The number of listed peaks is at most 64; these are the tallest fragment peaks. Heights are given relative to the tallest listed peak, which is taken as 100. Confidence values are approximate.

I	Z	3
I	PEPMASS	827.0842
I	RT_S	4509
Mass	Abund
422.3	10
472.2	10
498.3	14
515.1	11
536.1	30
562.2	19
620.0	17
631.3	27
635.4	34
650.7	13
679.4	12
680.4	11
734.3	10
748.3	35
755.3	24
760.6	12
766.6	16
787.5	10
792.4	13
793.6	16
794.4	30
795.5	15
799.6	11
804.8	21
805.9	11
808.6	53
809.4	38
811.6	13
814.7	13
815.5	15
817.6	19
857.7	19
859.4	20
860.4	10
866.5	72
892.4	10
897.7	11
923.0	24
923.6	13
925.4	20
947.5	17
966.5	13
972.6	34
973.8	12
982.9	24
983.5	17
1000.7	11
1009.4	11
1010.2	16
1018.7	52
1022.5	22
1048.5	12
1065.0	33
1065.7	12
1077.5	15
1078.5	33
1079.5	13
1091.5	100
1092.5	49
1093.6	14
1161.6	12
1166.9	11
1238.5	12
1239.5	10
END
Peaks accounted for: y4 (422.3) | y5 +N (536.1) | y6 +V (635.4) | y7 +I (748.3) | y9 +QA (947.5) | y10 +T (1048.5) | y11 +L (1161.6) | y20²⁺ (982.9) | y21²⁺ +A (1018.7) | b5 (515.1) | b18²⁺ (866.5) | b19²⁺ +I (923.0) | b20²⁺ +V (972.6) | b22²⁺ +NA (1065.0)
Proposed sequence: TNDIAGDGTTTATVLTQAIVNAGM[Oxidation]K
Probability: 0.90
Bond coverage: 10 of 24; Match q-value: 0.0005; Stretches of unproven order: T1-I4, G6-V14, Q17-A18, G23-K25

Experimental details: Cleaved with trypsin. Peptides were fragmented with CID and the spectra were recorded on LTQ Orbitrap Velos. Fragment tolerance: 0.5 m/z.